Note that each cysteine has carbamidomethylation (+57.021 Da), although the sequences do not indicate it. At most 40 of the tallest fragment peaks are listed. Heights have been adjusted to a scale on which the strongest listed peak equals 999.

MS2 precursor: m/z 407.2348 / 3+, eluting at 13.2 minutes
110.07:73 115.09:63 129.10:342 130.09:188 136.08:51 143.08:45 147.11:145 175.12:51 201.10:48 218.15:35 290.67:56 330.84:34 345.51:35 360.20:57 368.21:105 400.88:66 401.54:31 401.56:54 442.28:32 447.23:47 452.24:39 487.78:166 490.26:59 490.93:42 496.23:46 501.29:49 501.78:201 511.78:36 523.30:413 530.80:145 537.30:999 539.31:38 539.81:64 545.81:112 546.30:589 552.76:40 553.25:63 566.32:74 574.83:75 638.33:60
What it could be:
1) AATYRRPSVAK, probability 0.99
Molecular formula: C53H90N18O15
Calculated monoisotopic mass: 1218.6833 Da
Measured neutral mass: 1218.683 Da
Order taken from the database: T3-R6, P7-S8
Matched peaks: {"115.09": "a2", "129.10": "y1-H2O", "130.09": "y1-NH3", "136.08": "Imm-Y", "143.08": "b2", "147.11": "y1", "218.15": "y2", "360.20": "b6 2+", "401.56": "parent-NH3 3+", "452.24": "b8 2+", "501.78": "b9 2+", "530.80": "y9-NH3 2+", "537.30": "b10 2+", "539.31": "y9 2+", "566.32": "y10-NH3 2+", "574.83": "y10 2+"}

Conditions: Experimental condition: run type: standard. Dissociation method: HCD. Origin: chemical peptide synthesis.